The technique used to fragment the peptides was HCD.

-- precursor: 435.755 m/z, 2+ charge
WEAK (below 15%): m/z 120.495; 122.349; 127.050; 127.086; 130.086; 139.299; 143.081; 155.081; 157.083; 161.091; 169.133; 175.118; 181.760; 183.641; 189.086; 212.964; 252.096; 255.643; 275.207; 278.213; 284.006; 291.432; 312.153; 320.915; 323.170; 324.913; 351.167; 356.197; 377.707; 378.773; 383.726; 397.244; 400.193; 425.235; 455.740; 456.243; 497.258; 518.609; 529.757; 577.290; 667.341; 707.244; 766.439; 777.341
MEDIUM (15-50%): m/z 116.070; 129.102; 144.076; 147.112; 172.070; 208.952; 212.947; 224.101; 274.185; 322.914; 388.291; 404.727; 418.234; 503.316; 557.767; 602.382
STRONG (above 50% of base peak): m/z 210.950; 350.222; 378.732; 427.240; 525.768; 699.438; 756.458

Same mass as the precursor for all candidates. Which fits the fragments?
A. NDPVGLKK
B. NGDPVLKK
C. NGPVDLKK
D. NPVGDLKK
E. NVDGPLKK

Result: C, NGPVDLKK.

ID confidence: 0.99
Annotation:
- int. GP-CO, 127.086
- y_1-H2O+, 129.102
- y_1-NH3+, 130.086
- a_2+, 144.076
- y_1+, 147.112
- int. GP, 155.081
- b_2+, 172.070
- b_3-NH3+, 252.096
- y_2+, 275.207
- int. PVD, 312.153
- y_6++, 350.222
- b_4-NH3+, 351.167
- y_7++, 378.732
- y_3+, 388.291
- int. PVDL, 425.235
- p-NH3++, 427.240
- y_4+, 503.316
- y_5+, 602.382
- y_6+, 699.438
- y_7+, 756.458